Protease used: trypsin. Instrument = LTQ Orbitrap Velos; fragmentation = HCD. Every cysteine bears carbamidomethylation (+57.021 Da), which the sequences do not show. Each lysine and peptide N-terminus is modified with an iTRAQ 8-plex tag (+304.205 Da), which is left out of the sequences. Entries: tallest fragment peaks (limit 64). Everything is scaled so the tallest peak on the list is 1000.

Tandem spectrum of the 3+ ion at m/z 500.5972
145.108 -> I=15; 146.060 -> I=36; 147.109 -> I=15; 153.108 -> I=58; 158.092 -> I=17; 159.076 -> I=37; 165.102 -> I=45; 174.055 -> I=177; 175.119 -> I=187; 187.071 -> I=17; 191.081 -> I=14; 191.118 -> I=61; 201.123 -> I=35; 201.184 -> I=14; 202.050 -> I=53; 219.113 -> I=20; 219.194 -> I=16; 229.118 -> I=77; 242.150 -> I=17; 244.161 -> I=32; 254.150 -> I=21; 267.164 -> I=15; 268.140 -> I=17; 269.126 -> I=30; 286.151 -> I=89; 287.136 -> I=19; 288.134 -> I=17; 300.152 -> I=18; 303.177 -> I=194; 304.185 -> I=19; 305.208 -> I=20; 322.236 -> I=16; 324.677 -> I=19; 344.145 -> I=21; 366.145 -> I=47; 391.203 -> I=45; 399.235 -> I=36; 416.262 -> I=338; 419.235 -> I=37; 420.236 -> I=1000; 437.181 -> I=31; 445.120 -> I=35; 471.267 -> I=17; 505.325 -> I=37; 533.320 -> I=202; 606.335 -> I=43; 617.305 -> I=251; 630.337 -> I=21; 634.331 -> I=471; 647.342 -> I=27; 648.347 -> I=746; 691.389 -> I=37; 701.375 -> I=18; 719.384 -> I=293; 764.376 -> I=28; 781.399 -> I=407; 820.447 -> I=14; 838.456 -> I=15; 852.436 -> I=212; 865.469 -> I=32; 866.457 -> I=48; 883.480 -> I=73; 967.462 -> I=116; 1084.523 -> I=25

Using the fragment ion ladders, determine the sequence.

From precursor m/z 500.5972 and charge 3+, the neutral mass comes to 1498.770 Da.

Reading the y ions from the C-terminus, with water plus a proton (19.018) as the start:
y1 175.119: +156.101 = R
y2 303.177: +128.058 = Q
y3 416.262: +113.085 = L/I
y? 634.331: +218.069 = a gap, perhaps A + M(+15.99), or M + S
y? 781.399: +147.068 = F
y? 852.436: +71.037 = A
y? 967.462: +115.026 = D
Difference between MH+ and the last y ion: 532.32 = a gap, perhaps D + L/I, or E + V, or M + P, after taking off the terminal +304.21

b series, read from the N-terminus, beginning at a proton (1.007):
b1 420.236: +419.229 = D with the terminal +304.21
b2 533.320: +113.084 = L/I
b3 648.347: +115.027 = D
b4 719.384: +71.037 = A
b5 866.457: +147.073 = F
b? 1084.523: +218.066 = a gap, perhaps A + M(+15.99), or M + S
Mass difference, last b ion to MH+ minus H2O: 397.24 = residues left unassigned

Partial sequence: DLDAF{218.066}LQR. Read L as L or I.

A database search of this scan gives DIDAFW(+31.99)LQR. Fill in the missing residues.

W(+31.99) accounts for the 218.066 gap (calc. 218.069).
Calculated mass 1498.772 Da; observed 1498.770 Da.

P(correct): 0.90
Peak labels: 158.092 [y1-17], 159.076 [int(DA-28)], 175.119 [y1], 187.071 [int(DA)], 191.118 [int(AF-28)], 201.123 [int(ID-28)], 219.113 [int(AF)], 229.118 [int(ID)], 242.150 [int(LQ)], 286.151 [y2-17], 300.152 [int(IDA)], 303.177 [y2], 304.185 [y2 iso1], 305.208 [intact tag], 366.145 [int(FW(+31.99))], 391.203 [y5(2+)], 399.235 [y3-17], 416.262 [y3], 420.236 [b1], 437.181 [int(AFW(+31.99))], 505.325 [a2], 533.320 [b2], 617.305 [y4-17], 630.337 [b3-18], 634.331 [y4], 648.347 [b3], 691.389 [a4], 701.375 [b4-18], 719.384 [b4], 764.376 [y5-17], 781.399 [y5], 838.456 [a5], 852.436 [y6], 866.457 [b5], 967.462 [y7], 1084.523 [b6]